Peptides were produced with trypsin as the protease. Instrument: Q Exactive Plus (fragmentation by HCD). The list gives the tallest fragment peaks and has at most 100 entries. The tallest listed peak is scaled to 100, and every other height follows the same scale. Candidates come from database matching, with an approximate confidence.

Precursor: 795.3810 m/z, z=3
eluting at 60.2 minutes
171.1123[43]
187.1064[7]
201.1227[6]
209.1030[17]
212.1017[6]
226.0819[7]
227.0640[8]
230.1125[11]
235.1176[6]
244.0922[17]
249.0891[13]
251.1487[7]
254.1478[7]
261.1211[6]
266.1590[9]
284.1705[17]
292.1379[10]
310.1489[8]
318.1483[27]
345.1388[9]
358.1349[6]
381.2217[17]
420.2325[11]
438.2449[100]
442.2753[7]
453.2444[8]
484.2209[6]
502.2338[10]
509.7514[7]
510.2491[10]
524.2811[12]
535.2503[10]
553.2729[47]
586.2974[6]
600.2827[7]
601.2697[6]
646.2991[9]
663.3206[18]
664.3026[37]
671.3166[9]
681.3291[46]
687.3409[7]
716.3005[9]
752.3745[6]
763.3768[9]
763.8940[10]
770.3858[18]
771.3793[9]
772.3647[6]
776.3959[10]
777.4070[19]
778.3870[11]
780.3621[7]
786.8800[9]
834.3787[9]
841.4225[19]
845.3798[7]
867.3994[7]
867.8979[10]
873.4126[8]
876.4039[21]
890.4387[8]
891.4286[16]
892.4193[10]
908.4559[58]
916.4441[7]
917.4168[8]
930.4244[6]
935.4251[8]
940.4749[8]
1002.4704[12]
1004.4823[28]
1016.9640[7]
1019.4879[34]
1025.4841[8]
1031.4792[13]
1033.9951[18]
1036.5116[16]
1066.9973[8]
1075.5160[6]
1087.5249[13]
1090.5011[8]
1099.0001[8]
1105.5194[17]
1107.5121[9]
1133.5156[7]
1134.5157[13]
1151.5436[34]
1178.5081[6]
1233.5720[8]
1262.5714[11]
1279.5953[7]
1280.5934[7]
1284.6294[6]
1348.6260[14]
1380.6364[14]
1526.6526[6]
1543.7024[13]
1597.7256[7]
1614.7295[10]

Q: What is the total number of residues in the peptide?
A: Peptide length = 21 residues.

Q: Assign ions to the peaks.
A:
- b2, 171.11
- int(HA), 209.10
- int(TQ-H2O), 212.10
- int(TQ), 230.11
- int(PH), 235.12
- int(QD), 244.09
- int(M(+15.99)T), 249.09
- int(IH), 251.15
- b3-CH4SO, 254.15
- y2-H2O, 266.16
- y2, 284.17
- int(GPH), 292.14
- b3, 318.15
- int(TQD), 345.14
- int(DQN), 358.13
- y3, 381.22
- y4-H2O, 420.23
- y4, 438.24
- int(TTIH), 453.24
- b5-H2O, 502.23
- y9-H2O++, 509.75
- y9-NH3++, 510.25
- y5, 553.27
- y6-H2O, 663.32
- y6-NH3, 664.30
- y6, 681.33
- b7-H2O, 752.37
- b7, 770.39
- y13++, 772.36
- y7-H2O, 776.40
- b8, 841.42
- y15-H2O++, 867.40
- y15-NH3++, 867.90
- y15++, 876.40
- y8-H2O, 890.44
- y8-NH3, 891.43
- y8, 908.46
- b16++, 916.44
- b18++, 1002.47
- b9, 1004.48
- y9-NH3, 1019.49
- y18-NH3++, 1025.48
- y18++, 1034.00
- y9, 1036.51
- y19-CH4SO++, 1075.52
- b10-H2O, 1087.52
- y19-NH3++, 1099.00
- b10, 1105.52
- y19++, 1107.51
- y10-H2O, 1133.52
- y10-NH3, 1134.52
- y10, 1151.54
- b11, 1233.57
- y11-NH3, 1262.57
- y11, 1279.60
- y11 iso1, 1280.59
- b12, 1348.63
- y12, 1380.64
- y13, 1543.70
- y14-NH3, 1597.73
- y14, 1614.73

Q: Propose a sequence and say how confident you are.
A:
#1 GLM(+15.99)TTIHAYTQDQNLQDGPHK	99%